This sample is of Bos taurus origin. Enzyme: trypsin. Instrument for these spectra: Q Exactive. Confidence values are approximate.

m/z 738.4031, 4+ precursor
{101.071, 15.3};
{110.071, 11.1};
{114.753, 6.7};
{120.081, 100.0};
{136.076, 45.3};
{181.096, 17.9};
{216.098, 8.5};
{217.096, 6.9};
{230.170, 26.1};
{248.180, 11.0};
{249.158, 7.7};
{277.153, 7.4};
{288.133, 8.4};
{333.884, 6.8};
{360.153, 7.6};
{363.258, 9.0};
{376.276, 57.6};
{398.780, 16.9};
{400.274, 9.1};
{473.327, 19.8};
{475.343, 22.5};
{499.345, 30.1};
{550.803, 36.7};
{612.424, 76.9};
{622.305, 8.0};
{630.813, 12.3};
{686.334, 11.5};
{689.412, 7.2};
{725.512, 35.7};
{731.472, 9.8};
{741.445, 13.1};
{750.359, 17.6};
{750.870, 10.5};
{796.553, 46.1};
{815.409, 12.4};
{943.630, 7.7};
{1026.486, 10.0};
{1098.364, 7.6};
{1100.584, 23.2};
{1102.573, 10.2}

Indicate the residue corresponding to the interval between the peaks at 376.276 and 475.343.
Delta = 99.067; match: valine (V) (residue mass 99.068).

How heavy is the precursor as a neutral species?
2949.583 Da; that is (m/z − 1.00728) times 4.

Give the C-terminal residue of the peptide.
Lysine, written K.

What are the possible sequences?
[TMT6plex]-GLVLIAFSQYLQQC[Carbamidomethyl]PFDEHVK[TMT6plex] [99%]

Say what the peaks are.
376.276 [y1+]; 475.343 [y2+]; 741.445 [y4+]; 1100.584 [y7+]; 550.803 [y7++]; 630.813 [y8++]; 815.409 [y11++]; 400.274 [b2+]; 499.345 [b3+]; 612.424 [b4+]; 725.512 [b5+]; 796.553 [b6+]; 943.630 [b7+]; 622.305 [y8-NH3++]; 686.334 [y9-NH3++]; 750.359 [y10-NH3++]; 216.098 [int SQ]; 249.158 [int YL-CO]; 277.153 [int YL]; 360.153 [int PFD]; 101.071 [immonium Q]; 110.071 [immonium H]; 120.081 [immonium F]; 136.076 [immonium Y]; 230.170 [tag ion]

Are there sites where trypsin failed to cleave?
No missed cleavages.

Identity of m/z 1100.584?
m/z 1100.584, ion y7+, the last 7 residues (PFDEHVK), charge 1+.